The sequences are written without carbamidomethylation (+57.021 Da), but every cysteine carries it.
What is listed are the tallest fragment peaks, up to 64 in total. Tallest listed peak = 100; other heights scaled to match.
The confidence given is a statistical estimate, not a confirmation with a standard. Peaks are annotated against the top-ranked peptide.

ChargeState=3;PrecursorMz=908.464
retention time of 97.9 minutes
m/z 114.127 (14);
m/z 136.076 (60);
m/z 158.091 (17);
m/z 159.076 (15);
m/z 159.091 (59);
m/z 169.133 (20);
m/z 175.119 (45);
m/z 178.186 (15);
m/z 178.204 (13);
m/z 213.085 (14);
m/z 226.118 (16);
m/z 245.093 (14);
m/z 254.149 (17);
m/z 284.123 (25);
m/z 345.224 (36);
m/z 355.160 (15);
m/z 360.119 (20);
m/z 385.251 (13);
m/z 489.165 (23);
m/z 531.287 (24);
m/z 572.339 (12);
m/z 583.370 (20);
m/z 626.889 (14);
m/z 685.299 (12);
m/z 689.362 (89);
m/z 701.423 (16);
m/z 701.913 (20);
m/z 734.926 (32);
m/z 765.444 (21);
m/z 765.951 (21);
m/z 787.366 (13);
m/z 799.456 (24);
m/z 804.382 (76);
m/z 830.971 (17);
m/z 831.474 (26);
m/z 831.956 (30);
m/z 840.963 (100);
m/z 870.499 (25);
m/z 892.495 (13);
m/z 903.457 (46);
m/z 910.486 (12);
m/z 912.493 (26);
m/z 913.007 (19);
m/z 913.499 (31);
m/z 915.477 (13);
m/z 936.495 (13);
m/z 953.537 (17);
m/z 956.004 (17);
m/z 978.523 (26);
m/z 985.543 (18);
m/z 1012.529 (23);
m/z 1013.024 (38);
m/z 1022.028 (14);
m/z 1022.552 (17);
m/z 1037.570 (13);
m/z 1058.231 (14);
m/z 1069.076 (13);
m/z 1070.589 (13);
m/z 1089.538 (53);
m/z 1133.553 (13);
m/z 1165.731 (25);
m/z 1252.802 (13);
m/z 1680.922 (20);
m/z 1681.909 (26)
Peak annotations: 175.12: y1, 1165.73: y10, 583.37: y10^2, 626.89: y11^2, 734.93: y13^2, 1680.92: y15, 840.96: y15^2, 159.08: b2, 158.09: y1-NH3, 831.96: y15-H2O^2, 254.15: b3-H2O, 489.17: internal-PM[+15.9949]DE
Rank 1: ASLSPM[+15.9949]DEPVPDSESPVE[+14.0157]K[+14.0157]VLSPLR
Assignment confidence: outside chance, 35%
Observed mass: 2722.370 Da

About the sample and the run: The sample originates from Mus musculus. Sample details: strain: C57BL/6; material: primary cortical neurons (embryonic, 7 days in vitro); medium: neurobasal medium with B27; extract: N-terminal peptide enrichment (TAILS); fraction: fraction 2. The digestion used trypsin. How were the spectra acquired? On LTQ Orbitrap, using HCD.